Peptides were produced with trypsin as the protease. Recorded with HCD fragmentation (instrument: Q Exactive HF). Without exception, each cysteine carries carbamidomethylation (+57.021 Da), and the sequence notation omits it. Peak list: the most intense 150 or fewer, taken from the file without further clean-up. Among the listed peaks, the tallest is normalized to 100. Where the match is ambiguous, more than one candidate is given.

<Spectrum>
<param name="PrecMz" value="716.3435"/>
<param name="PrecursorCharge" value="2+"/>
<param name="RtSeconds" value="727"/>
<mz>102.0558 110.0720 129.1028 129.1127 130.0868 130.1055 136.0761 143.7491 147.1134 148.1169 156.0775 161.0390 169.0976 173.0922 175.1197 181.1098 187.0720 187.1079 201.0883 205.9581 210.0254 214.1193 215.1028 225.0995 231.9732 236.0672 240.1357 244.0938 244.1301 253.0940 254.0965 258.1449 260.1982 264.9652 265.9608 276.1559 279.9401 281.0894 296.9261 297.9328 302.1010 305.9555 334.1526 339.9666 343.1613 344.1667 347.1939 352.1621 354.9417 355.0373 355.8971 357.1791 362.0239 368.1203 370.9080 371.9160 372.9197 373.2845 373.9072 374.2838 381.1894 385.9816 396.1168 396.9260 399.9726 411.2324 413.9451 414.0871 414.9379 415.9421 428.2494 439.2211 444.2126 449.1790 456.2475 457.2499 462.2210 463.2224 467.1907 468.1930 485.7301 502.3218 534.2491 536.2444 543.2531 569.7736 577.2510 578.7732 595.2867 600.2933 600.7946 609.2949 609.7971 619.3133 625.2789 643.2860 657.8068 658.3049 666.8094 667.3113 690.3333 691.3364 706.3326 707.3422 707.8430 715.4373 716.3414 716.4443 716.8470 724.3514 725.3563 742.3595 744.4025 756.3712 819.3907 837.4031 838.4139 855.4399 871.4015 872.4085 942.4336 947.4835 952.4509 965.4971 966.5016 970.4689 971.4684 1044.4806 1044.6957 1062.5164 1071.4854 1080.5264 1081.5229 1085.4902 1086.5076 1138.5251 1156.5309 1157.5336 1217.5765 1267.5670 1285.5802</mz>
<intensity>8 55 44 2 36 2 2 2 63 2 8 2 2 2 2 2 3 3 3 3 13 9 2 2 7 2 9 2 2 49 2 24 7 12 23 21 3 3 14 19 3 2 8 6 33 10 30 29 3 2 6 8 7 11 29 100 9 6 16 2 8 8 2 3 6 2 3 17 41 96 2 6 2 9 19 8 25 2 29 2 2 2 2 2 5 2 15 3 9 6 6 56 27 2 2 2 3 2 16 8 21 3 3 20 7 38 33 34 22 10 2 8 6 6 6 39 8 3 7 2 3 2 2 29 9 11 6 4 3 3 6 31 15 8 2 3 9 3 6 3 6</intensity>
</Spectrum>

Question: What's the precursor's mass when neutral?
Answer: The calculation (m/z − 1.00728) × 2 returns 1430.672 Da.

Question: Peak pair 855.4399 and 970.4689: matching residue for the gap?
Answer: The two peaks differ by 115.0290; this matches aspartate (D), residue mass 115.0269.

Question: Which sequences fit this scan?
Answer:
* VDHDKFLDDAEK (confidence 99%)

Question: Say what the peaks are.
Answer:
y1 +K: 147.1134
y2 +E: 276.1559
y3 +A: 347.1939
y4 +D: 462.2210
y5 +D: 577.2510
y6 +L: 690.3333
y7 +F: 837.4031
y8 +K: 965.4971
y9 +D: 1080.5264
y10 +H: 1217.5765
y10^2: 609.2949
y11^2 +D: 666.8094
b2 +VD: 215.1028
b3 +H: 352.1621
b4 +D: 467.1907
b5 +K: 595.2867
b6 +F: 742.3595
b7 +L: 855.4399
b8 +D: 970.4689
b9 +D: 1085.4902
b9^2: 543.2531
b10 +A: 1156.5309
b10^2: 578.7732
b11 +E: 1285.5802
b11^2: 643.2860
y1-H2O: 129.1028
y1-NH3: 130.0868
y2-H2O: 258.1449
y4-H2O: 444.2126
y7-H2O: 819.3907
y8-H2O: 947.4835
y9-H2O: 1062.5164
y10-H2O^2: 600.2933
y11-H2O^2: 657.8068
b3-H2O: 334.1526
b4-H2O: 449.1790
b6-H2O: 724.3514
b8-H2O: 952.4509
b9-H2O^2: 534.2491
b10-H2O: 1138.5251
b11-H2O: 1267.5670
a2: 187.1079
prec-H2O^2: 707.3422
prec^2: 716.3414
internal AE-CO: 173.0922
internal DA: 187.0720
internal AE: 201.0883
internal DH-CO: 225.0995
internal DK: 244.1301
internal DH: 253.0940
internal DDA: 302.1010
internal DHD: 368.1203
internal HDK: 381.1894
immonium E: 102.0558
immonium H: 110.0720
y1-H2O isotope: 130.1055
y1 isotope: 148.1169
internal DH isotope: 254.0965
y4 isotope: 463.2224
b4 isotope: 468.1930
y10-H2O^2 isotope: 600.7946
y10^2 isotope: 609.7971
y11-H2O^2 isotope: 658.3049
y11^2 isotope: 667.3113
y6 isotope: 691.3364
prec-H2O^2 isotope: 707.8430
prec^2 isotope: 716.8470
b6-H2O isotope: 725.3563
y7 isotope: 838.4139
y8 isotope: 966.5016
b8 isotope: 971.4684
y9 isotope: 1081.5229
b10 isotope: 1157.5336

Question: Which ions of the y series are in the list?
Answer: y1, y2, y3, y4, y5, y6, y7, y8, y9, y10 and y11.

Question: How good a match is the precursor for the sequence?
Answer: From the calculated m/z, 716.3412, an error of +3.3 ppm follows.

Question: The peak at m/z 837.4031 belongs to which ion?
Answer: The peak at m/z 837.4031 is assigned to y7, which represents the last 7 residues (FLDDAEK), charge 1+.

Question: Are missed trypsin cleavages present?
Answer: After K5; 1 in total.